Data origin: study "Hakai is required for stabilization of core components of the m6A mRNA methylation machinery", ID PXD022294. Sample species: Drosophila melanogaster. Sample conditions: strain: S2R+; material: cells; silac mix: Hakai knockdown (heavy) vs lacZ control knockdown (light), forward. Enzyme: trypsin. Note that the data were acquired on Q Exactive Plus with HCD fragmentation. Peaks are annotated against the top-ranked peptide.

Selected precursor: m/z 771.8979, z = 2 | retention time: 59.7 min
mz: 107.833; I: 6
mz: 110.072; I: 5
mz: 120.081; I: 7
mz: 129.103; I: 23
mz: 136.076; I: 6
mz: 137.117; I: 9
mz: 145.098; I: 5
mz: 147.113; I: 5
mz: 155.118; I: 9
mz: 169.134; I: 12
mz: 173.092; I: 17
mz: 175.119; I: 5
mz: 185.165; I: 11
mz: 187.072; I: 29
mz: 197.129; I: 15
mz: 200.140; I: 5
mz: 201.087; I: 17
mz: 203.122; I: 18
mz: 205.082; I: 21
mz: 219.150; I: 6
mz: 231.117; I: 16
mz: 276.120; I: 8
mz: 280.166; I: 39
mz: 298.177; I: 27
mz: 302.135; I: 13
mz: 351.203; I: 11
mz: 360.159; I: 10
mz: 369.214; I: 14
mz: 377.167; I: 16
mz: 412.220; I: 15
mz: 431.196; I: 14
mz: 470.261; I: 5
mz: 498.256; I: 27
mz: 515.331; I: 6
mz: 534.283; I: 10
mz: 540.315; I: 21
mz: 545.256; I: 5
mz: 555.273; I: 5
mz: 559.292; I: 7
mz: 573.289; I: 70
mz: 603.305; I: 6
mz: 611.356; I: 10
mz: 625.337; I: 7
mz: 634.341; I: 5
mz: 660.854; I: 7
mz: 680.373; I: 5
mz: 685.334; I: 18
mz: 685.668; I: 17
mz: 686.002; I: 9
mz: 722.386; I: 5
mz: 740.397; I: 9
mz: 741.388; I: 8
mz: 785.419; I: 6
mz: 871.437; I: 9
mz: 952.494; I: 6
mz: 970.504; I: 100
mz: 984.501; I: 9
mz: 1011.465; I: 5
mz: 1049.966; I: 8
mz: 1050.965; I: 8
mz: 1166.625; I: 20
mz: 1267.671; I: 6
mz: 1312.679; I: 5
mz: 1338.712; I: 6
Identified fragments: TA-CO internal = 145.098, VP-CO internal = 169.134, TA internal = 173.092, y_2-H2O = 187.072, VP internal = 197.129, AK internal = 200.140, EA internal = 201.087, a_2 = 203.122, y_2 = 205.082, b_2 = 231.117, y_3 = 276.120, PVT-H2O internal = 280.166, PVT internal = 298.177, TAE internal = 302.135, b_3 = 360.159, PVTA internal = 369.214, y_4 = 377.167, PSAGV internal = 412.220, b_4 = 431.196, PVTAE internal = 498.256, b_11^2 = 534.283, y_6-H2O = 555.273, b_5 = 559.292, y_6 = 573.289, b_13-H2O^2 = 625.337, b_13^2 = 634.341, b_14-H2O^2 = 660.854, b_9 = 871.437, b_10-H2O = 952.494, b_10 = 970.504, y_11 = 984.501, b_12 = 1166.625, b_13 = 1267.671, y_14 = 1312.679, b_14 = 1338.712
First choice: VMEAKPSAGVPVTAEG
Match confidence: 99%
Modifications: none; Calculated monoisotopic mass: 1541.7759 Da; Mass error: +3.4 ppm; Share of listed intensity explained: 71%; Bonds covered: 10 of 15; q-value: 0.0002; Source protein: Conserved oligomeric Golgi complex subunit 8 (Cog8, Q9VKH0); Residues: 555-570